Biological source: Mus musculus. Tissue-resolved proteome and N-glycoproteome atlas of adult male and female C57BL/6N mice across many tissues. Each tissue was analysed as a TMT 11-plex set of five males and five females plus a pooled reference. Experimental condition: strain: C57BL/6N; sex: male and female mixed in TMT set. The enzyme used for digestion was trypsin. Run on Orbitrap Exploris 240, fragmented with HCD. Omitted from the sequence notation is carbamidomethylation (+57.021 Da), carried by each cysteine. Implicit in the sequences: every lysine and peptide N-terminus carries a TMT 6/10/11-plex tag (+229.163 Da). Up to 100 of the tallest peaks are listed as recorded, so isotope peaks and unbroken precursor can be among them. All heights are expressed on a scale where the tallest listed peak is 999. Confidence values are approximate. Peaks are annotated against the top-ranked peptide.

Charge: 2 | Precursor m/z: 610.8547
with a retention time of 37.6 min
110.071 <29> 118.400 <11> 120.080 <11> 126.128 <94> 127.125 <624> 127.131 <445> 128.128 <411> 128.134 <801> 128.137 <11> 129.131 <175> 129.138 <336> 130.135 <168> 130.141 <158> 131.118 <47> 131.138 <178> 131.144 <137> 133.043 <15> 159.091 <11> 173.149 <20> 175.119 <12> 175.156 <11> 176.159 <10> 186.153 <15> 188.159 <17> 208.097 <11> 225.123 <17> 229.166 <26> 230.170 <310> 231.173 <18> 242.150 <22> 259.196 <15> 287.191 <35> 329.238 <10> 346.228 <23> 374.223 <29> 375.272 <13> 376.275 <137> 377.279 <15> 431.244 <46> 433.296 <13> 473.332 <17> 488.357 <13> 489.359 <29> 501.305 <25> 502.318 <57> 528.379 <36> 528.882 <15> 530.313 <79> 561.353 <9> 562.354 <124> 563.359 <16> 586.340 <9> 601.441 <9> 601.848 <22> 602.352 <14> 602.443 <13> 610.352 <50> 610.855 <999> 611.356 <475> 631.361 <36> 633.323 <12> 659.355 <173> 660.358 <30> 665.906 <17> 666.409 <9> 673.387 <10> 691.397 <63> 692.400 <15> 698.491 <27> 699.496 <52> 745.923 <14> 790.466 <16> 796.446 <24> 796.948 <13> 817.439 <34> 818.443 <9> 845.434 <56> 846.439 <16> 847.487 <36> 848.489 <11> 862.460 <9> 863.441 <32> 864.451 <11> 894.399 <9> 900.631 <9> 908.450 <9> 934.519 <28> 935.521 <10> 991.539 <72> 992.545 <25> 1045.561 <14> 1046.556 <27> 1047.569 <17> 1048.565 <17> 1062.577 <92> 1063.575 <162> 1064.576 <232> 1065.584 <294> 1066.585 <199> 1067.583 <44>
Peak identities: 376.275 is y1 +K, 562.354 is y2 +W, 691.397 is y3 +E, 790.466 is y4 +V, 847.487 is y5 +G, 934.519 is y6 +S, 287.191 is b1 +G, 374.223 is b2 +S, 431.244 is b3 +G, 530.313 is b4 +V, 659.355 is b5 +E, 845.434 is b6 +W, 673.387 is y3-18, 259.196 is a1, 346.228 is a2, 502.318 is a4, 631.361 is a5, 817.439 is a6, 601.848 is p-18^2, 610.855 is p^2, 159.091 is immonium W, 230.170 is tag ion, 126.128 is tag reporter, 127.125 is tag reporter, 127.131 is tag reporter, 128.128 is tag reporter, 128.134 is tag reporter, 128.137 is tag reporter, 129.131 is tag reporter, 129.138 is tag reporter, 130.135 is tag reporter, 130.141 is tag reporter, 131.138 is tag reporter, 131.144 is tag reporter, 231.173 is tag ion 13C, 377.279 is y1 13C, 563.359 is y2 13C, 602.352 is p-18^2 13C, 611.356 is p^2 13C, 660.358 is b5 13C, 692.400 is y3 13C, 818.443 is a6 13C, 846.439 is b6 13C, 848.489 is y5 13C, 935.521 is y6 13C
Sequence: GSGVEWK
Certainty: 99%
Other contenders: none in contention
PTMs: only the fixed ones
Formula: C50[13C]8H91N11[15N]2O15
Theoretical neutral mass: 1219.6967 Da
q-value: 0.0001
Species: Mus musculus
Neutral mass: 1219.695 Da